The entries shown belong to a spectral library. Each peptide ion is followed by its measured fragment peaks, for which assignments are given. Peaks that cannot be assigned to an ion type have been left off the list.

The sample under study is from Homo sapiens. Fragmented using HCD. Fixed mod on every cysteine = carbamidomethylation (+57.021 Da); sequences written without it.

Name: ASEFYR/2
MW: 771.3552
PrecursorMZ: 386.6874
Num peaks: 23
120.083 107 immonium F
131.083 309 a2
136.077 200 immonium Y
141.068 59 b2-H2O
158.094 35 y1-NH3
159.078 213 b2
175.121 406 y1
189.089 184 SE-CO internal
199.073 102 SE-H2O internal
217.085 132 SE internal
249.127 23 EF-CO internal
270.110 42 b3-H2O
277.121 35 EF internal
283.145 29 FY-CO internal
311.141 22 FY internal
321.159 100 y2-NH3
338.187 246 y2
468.232 50 y3-NH3
485.256 999 y3
596.289 225 y4-H2O
614.301 925 y4
683.323 111 y5-H2O
701.333 606 y5
Estimated confidence: 99%

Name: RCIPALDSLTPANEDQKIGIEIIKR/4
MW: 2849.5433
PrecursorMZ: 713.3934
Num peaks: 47
175.118 35 y1
201.123 29 SL internal
215.138 23 LT internal
229.118 24 LD internal
264.143 32 b4(2+)
298.139 27 LDS-H2O internal
316.150 19 LDS internal
356.199 47 b6(2+)
397.207 41 PALD internal
412.178 21 PANE internal
413.713 59 b7(2+)
430.222 133 b3
448.225 93 b8-H2O(2+)
457.231 82 b8(2+)
504.767 40 b9-H2O(2+)
527.209 44 PANED internal
555.293 30 b10-H2O(2+)
564.296 213 b10(2+)
575.328 211 y15(3+)
598.311 226 b5
609.005 59 y16(3+)
656.899 20 y11(2+)
658.423 35 y5
708.889 56 precursor-H2O(4+)
709.137 94 precursor-NH3(4+)
711.395 116 b6
778.442 74 y13(2+)
778.941 80 y13(2+)+i
813.958 92 y14(2+)
826.419 184 b7
828.525 118 y7
853.478 28 y15-H2O(2+)
853.972 59 y15-NH3(2+)
862.485 999 y15(2+)
895.441 153 b8-H2O
904.500 37 y16-NH3(2+)
913.010 332 y16(2+)
941.612 71 y8
969.551 48 y17(2+)
998.548 20 a9
1013.070 60 y18(2+)
1026.534 104 b9
1069.696 34 y9
1070.585 36 y19(2+)
1109.579 19 b10-H2O
1127.583 86 b10
1197.749 42 y10
Estimated confidence: 99%